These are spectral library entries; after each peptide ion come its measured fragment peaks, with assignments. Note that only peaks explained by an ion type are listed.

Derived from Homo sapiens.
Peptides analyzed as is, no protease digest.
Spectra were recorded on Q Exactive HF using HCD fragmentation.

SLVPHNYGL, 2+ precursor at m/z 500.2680
70.066, 11 <imm(P)>
72.082, 43 <imm(V)>
86.097, 47 <imm(L/I)>
87.056, 5 <imm(N)>
110.072, 9 <imm(H)>
132.102, 15 <y1>
136.076, 9 <imm(Y)>
173.129, 100 <a2>
189.124, 7 <y2>
197.129, 3 <internal-VP>
201.124, 75 <b2>
207.124, 2 <internal-PH-CO>
235.119, 24 <internal-PH>
250.119, 4 <internal-NY-CO>
252.110, 9 <internal-HN>
278.114, 5 <internal-NY>
300.192, 3 <b3>
334.187, 2 <internal-VPH>
349.163, 9 <internal-PHN>
415.173, 2 <internal-HNY>
448.229, 3 <internal-VPHN>
466.230, 2 <y4>
512.224, 4 <internal-PHNY>
569.248, 5 <internal-PHNYG>
586.262, 2 <y5-NH3>
603.289, 12 <y5>
683.321, 3 <y6-NH3>
700.342, 18 <y6>
799.407, 6 <y7>
ID confidence: 99%

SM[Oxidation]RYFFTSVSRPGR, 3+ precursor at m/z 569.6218
120.081, 7 <imm(F)>
136.076, 2 <imm(Y)>
171.077, 2 <b2-CH4SO>
175.119, 1 <y1>
329.194, 4 <y3>
379.717, 2 <y7^2>
430.241, 1 <y8^2>
491.597, 1 <y12^3>
503.775, 1 <y9^2>
504.277, 1 <y9^2 13C>
548.287, 100 <precursor-CH4SO^3>
555.301, 4 <y5-NH3>
563.615, 1 <precursor-H2O^3>
563.947, 2 <precursor-NH3^3>
577.311, 3 <y10^2>
654.368, 1 <y6-NH3>
658.842, 5 <y11^2>
728.381, 2 <y12-NH3^2>
728.877, 2 <y12-NH3^2 13C>
741.400, 1 <y7-NH3>
842.453, 1 <y8-NH3>
ID confidence: 99%

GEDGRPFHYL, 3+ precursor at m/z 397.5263
84.045, 26 <imm(E-H2O)>
86.097, 44 <imm(L/I)>
102.055, 23 <imm(E)>
110.072, 38 <imm(H)>
112.087, 4 <imm(R-NH3)>
120.081, 5 <imm(F)>
132.102, 15 <y1>
136.076, 100 <imm(Y)>
159.077, 63 <a2>
187.072, 24 <b2>
214.131, 3 <internal-GR>
295.166, 17 <y2>
301.130, 4 <internal-HY>
329.157, 6 <internal-DGR>
338.677, 2 <y5^2>
382.187, 3 <internal-PFH>
432.224, 4 <y3>
440.189, 3 <b8-NH3^2>
445.238, 8 <y7^2>
502.752, 15 <y8^2>
676.344, 3 <y5>
ID confidence: 99%

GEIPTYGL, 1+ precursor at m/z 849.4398
70.066, 52 <imm(P)>
84.045, 4 <imm(E-H2O)>
86.097, 45 <imm(L/I)>
132.102, 3 <y1>
136.076, 33 <imm(Y)>
159.077, 3 <a2>
171.113, 19 <y2-H2O>
181.097, 27 <internal-PT-H2O>
183.149, 2 <internal-IP-CO>
187.072, 19 <b2>
189.123, 10 <y2>
193.097, 2 <internal-YG-CO>
199.108, 47 <internal-PT>
211.144, 3 <internal-IP>
221.092, 20 <internal-YG>
237.123, 6 <internal-TY-CO>
243.134, 2 <internal-EI>
247.108, 5 <internal-TY-H2O>
265.118, 12 <internal-TY>
272.161, 3 <a3>
294.182, 3 <internal-IPT-H2O>
300.155, 14 <b3>
312.192, 5 <internal-IPT>
322.140, 3 <internal-TYG>
334.175, 5 <y3-H2O>
344.161, 37 <internal-PTY-H2O>
352.187, 53 <y3>
362.171, 23 <internal-PTY>
369.214, 2 <a4>
397.208, 3 <b4>
419.193, 21 <internal-PTYG>
435.224, 5 <y4-H2O>
453.234, 6 <y4>
480.247, 2 <b5-H2O>
532.276, 9 <y5-H2O>
550.288, 100 <y5>
633.321, 4 <a6>
661.320, 3 <b6>
663.371, 5 <y6>
ID confidence: 99%